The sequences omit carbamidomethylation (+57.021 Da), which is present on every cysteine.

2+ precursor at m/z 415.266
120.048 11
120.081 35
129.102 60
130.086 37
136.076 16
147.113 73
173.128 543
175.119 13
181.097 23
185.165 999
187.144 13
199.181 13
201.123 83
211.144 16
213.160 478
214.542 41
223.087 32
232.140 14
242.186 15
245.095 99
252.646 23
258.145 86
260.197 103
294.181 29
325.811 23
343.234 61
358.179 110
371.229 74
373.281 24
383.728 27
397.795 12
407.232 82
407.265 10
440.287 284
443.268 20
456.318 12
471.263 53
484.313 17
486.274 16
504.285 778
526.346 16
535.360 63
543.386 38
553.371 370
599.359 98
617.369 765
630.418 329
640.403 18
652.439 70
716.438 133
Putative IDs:
* LVLPM(+15.99)IK 99%
Elemental formula: C39H72N8O9S | Explained intensity: 73% | Backbone bonds with an ion: 6 of 6 | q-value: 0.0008 | From protein: Importin-5 (IPO5, O00410) | Observed mass: 828.517 Da | Order taken from the database: none
Fragment ions:
129.10,y1-H2O
130.09,y1-NH3
147.11,y1
185.17,a2
211.14,LP internal
213.16,b2
242.19,y2-H2O
245.10,PM(+15.99) internal
252.65,y4^2
260.20,y2
343.23,y3-CH4SO
358.18,LPM(+15.99) internal
407.23,y3
440.29,y4-CH4SO
471.26,LPM(+15.99)I internal
486.27,y4-H2O
504.29,y4
553.37,y5-CH4SO
617.37,y5
652.44,y6-CH4SO
716.44,y6

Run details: Sample from Homo sapiens. Sample conditions: strain: HEK293; material: cell lysate pull-down (bound fraction); extract: nanotrap immunoprecipitation. Peptides were generated by digestion with trypsin. Mass spectrometer: Q Exactive HF. Peaks come from MaxQuant's processed lists, in which most multiply charged fragments are given as 1+.